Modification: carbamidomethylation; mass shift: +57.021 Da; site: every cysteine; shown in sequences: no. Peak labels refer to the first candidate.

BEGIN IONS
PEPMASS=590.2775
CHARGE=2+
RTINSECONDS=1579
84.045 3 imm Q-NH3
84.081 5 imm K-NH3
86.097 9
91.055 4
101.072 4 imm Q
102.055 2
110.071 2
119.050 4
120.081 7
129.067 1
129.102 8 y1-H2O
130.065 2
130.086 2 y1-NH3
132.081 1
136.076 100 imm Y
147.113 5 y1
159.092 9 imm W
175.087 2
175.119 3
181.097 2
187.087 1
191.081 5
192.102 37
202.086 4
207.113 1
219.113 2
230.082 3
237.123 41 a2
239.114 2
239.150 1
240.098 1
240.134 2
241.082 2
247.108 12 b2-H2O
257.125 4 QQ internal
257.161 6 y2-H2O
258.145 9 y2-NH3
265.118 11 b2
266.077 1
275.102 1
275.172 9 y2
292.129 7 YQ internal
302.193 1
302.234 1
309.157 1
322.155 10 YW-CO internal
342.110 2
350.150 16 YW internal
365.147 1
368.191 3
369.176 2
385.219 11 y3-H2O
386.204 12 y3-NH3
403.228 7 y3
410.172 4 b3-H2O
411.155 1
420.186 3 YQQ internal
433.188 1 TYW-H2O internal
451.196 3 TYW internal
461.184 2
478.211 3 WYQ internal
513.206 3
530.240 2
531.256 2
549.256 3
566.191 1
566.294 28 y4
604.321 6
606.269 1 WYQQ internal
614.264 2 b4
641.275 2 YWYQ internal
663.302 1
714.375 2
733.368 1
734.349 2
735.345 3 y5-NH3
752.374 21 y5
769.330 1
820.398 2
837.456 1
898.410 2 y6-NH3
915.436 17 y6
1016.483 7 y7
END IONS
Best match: YTYWYQQK (99%)
PTMs: none
Formula: C58H74N12O15
Theoretical neutral mass: 1178.5397 Da
Precursor error: +0.7 ppm
Cleavages seen: 7 of 7
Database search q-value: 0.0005
Order taken from the database: none

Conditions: The sample analysed here came from Ursus arctos arctos. Conditions of this sample: material: blood plasma (EDTA); extract: 50K MWCO filter permeate. Proteins were subjected to digestion with trypsin. Spectra were recorded on Q Exactive HF using HCD fragmentation.